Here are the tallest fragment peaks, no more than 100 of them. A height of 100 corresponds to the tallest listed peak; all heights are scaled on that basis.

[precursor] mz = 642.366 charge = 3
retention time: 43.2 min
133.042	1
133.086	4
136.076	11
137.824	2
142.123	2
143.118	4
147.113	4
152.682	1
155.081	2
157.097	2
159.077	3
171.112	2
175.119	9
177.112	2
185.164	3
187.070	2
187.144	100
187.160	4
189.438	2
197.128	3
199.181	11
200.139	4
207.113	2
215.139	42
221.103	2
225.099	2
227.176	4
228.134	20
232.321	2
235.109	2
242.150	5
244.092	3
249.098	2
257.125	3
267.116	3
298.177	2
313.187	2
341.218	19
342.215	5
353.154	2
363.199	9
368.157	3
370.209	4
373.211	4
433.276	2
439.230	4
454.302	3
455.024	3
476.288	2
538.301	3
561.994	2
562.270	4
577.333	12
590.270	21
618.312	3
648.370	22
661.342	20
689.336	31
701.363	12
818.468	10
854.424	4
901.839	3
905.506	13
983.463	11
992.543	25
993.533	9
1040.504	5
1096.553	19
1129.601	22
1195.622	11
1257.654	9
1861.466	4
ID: TLLNLLQHSSGIATLTSR
Conf.: almost certain, 99%
Also possible: n/a
Mods: none; Chemical formula: C83H145N25O27; Calculated mass: 1924.0742 Da; Cleavages seen: 11 of 17; Organism: Helicobacter pylori; Precursor neutral mass: 1924.076 Da
Annotation:
143.118  internal GI-28
171.112  internal GI
175.119  y1
187.144  a2
197.128  b2-18
199.181  internal LL-28
200.139  internal LN-28
215.139  b2
225.099  internal HS
227.176  internal LL
228.134  internal LN
242.150  internal LQ
341.218  internal LLN
353.154  internal QHS
363.199  y3
454.302  internal LLNL
476.288  y4
577.333  y5
648.370  y6
818.468  y8
905.506  y9
992.543  y10
993.533  y10 isotope
1129.601  y11
1257.654  y12

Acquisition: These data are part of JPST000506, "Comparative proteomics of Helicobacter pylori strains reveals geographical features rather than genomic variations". Conditions of this sample: organism: Helicobacter pylori. Enzymatic digestion was performed using trypsin.